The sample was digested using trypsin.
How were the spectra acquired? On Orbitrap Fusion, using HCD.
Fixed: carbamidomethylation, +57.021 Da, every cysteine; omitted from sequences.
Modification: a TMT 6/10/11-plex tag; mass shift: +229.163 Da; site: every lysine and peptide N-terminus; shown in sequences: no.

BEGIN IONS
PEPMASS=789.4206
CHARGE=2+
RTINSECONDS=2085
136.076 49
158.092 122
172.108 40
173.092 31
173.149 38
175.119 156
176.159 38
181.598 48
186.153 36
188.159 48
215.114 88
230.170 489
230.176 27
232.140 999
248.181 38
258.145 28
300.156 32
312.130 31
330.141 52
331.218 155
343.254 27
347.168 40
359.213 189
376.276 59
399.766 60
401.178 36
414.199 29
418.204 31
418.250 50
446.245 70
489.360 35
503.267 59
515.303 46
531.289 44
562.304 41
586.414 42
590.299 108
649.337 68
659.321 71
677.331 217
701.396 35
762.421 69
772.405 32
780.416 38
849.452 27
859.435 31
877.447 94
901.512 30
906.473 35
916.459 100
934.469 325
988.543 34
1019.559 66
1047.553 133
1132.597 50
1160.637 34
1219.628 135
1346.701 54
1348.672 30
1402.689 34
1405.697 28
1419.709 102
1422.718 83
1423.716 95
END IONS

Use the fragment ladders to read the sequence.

The precursor's neutral mass is 1576.827 Da, given m/z 789.4206 and charge 2+.

With water plus a proton (19.018) as the starting point, the y ladder from the C-terminus reads:
y1 175.119: +156.101 = R
y2 232.140: +57.021 = G
y3 347.168: +115.028 = D
y4 418.204: +71.036 = A
y5 531.289: +113.085 = L/I
y7 701.396: +170.107 = perhaps A + V, or G + L/I (order unknown)
y9 901.512: +200.116 = perhaps L/I + S, or T + V (order unknown)
y10 988.543: +87.031 = S
y12 1132.597: +144.054 = perhaps G + S (order unknown)
y13 1219.628: +87.031 = S
End of the y ladder to MH+: 358.21 = E with the terminal +229.16

We read the b series from the N-terminus, starting from a proton (1.007):
b1 359.213: +358.206 = E with the terminal +229.16
b2 446.245: +87.032 = S
b3 503.267: +57.022 = G
b4 590.299: +87.032 = S
b5 677.331: +87.032 = S
b7 877.447: +200.116 = perhaps L/I + S, or T + V (order unknown)
b8 934.469: +57.022 = G
b9 1047.553: +113.084 = L/I
b10 1160.637: +113.084 = L/I
b? 1346.701: +186.064 = perhaps W, or A + D, or E + G (order unknown)
What remains between the final b ion and the whole peptide (MH+, less water)? 213.12 = perhaps G + R, or N + V (order unknown)

That gives ESGSS{200.116}GLLADGR; these steps do not settle the rest. Mass does not tell L from I, so L stands for either.

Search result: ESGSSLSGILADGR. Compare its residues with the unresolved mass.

200.116 = LS (calculated 200.116)
Whole peptide: calculated 1576.826 Da, measured 1576.827.

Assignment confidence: high
Peak labels:
mz,ion
158.092,y1-NH3
175.119,y1
215.114,y2-NH3
230.170,whole tag
232.140,y2
258.145,int(LSG)
300.156,int(LAD)
330.141,y3-NH3
331.218,a1
347.168,y3
359.213,b1
401.178,y4-NH3
418.204,y4
418.250,a2
446.245,b2
503.267,b3
531.289,y5
562.304,a4
590.299,b4
649.337,a5
659.321,b5-H2O
677.331,b5
701.396,y7
772.405,b6-H2O
780.416,p-H2O++
849.452,a7
859.435,b7-H2O
877.447,b7
901.512,y9
906.473,a8
916.459,b8-H2O
934.469,b8
988.543,y10
1019.559,a9
1047.553,b9
1132.597,y12
1160.637,b10
1219.628,y13
1346.701,b12